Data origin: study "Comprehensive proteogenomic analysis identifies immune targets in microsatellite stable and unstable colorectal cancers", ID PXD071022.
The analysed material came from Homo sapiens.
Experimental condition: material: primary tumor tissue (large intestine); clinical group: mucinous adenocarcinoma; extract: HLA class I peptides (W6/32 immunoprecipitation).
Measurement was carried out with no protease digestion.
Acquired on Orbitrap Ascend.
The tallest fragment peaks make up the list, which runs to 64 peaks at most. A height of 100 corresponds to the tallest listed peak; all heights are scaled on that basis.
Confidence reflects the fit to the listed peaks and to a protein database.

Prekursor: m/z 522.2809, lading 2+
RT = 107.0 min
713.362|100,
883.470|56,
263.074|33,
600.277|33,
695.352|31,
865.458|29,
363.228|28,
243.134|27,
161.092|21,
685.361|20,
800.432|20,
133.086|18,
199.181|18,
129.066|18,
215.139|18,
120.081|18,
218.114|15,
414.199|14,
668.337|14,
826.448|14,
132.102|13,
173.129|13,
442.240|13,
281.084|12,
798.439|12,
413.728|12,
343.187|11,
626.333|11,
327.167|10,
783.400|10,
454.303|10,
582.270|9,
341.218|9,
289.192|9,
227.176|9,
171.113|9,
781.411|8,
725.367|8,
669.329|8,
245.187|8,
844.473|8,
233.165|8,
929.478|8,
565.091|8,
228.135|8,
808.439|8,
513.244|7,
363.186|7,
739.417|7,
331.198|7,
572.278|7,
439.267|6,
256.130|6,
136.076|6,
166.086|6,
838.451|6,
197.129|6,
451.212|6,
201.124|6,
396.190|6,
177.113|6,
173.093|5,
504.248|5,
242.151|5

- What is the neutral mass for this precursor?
  Subtract 1.00728 from the m/z and multiply the result by 2: 1042.547 Da.

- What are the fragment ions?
  - b7, 713.362
- b9, 883.470
- b6, 600.277
- b7-18, 695.352
- b9-18, 865.458
- y2, 161.092
- y3, 218.114
- b5, 414.199
- b8, 826.448
- int PSAAWL, 626.333
- int PSAA, 327.167
- b6-18, 582.270
- b8-18, 808.439
- int PSAAW, 513.244
- y4, 331.198
- int PSA, 256.130
- b5-18, 396.190
- int LGA, 242.151

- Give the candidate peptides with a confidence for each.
  SPSAAWLLGAA
Assignment confidence: 0.98
Other candidates: none close